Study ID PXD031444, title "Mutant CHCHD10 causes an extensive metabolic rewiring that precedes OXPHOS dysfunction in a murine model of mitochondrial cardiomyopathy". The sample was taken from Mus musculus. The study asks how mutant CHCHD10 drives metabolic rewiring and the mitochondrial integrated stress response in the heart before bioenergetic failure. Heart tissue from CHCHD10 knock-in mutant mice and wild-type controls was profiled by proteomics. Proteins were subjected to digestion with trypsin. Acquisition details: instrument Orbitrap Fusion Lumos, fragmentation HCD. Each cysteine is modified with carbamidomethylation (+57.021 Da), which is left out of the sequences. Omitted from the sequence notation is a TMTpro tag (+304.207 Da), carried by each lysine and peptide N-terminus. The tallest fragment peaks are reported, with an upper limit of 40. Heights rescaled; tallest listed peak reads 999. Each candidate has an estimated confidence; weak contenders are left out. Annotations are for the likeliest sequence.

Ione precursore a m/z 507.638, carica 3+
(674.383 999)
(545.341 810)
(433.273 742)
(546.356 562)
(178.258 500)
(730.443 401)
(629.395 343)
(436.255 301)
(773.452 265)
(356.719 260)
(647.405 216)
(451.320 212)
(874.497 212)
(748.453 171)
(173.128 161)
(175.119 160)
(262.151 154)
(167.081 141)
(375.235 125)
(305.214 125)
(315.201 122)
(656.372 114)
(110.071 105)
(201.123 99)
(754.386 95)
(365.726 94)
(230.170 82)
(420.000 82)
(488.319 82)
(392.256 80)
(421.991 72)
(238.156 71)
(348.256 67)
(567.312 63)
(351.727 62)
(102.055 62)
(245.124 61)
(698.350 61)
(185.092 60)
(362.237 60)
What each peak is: 674.383 (y6); 545.341 (y5); 433.273 (b2); 546.356 (b3); 730.443 (b5-H2O); 629.395 (b4-H2O); 773.452 (y7); 647.405 (b4); 874.497 (y8); 748.453 (b5); 173.128 (TV-CO internal); 175.119 (y1); 262.151 (y2); 375.235 (y3); 305.214 (cleaved tag); 656.372 (y6-H2O); 201.123 (TV internal); 488.319 (y4); 102.055 (E immonium); 245.124 (y2-NH3); 362.237 (b1)
Shortlist:
1. GALTTVEGLISR (0.99)
Mods: only the fixed ones | Calculated mass: 1519.8894 Da | Share of listed intensity explained: 70% | Bond coverage: 11 of 11 | Source protein: Zinc finger protein ZPR1 (Zpr1, Q62384) | Protein's organism: Mus musculus | Neutral mass: 1519.892 Da | Order not fixed by the main ion series: none